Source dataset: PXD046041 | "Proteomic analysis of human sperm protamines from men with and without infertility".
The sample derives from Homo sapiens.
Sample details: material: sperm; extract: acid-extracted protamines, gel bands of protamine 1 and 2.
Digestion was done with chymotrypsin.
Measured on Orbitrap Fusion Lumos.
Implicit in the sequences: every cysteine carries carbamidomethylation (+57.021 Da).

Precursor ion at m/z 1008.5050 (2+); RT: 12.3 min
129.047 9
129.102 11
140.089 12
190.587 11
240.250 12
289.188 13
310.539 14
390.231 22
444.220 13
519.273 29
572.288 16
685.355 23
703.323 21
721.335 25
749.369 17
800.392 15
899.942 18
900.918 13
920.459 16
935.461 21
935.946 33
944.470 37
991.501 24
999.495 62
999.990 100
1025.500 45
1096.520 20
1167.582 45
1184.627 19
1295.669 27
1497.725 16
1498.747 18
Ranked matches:
#1 ESRAQLGGPEAAKSDETAAK, 99%
Mods: none | Chemical formula: C82H138N26O33 | Theoretical neutral mass: 2014.9920 Da | Precursor mass error: +1.7 ppm | Matched intensity: 75% | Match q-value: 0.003
Fragment ions: 129.102 (y1-H2O); 289.188 (y3); 390.231 (y4); 444.220 (b4); 519.273 (y5); 572.288 (b5); 685.355 (b6); 703.323 (y7-H2O); 721.335 (y7); 749.369 (b15²⁺); 899.942 (b18²⁺); 920.459 (y9); 935.461 (b19²⁺); 991.501 (y10); 999.495 (precursor-H2O²⁺); 999.990 (precursor-NH3²⁺); 1025.500 (b10); 1096.520 (b11); 1167.582 (b12); 1295.669 (b13); 1497.725 (b15)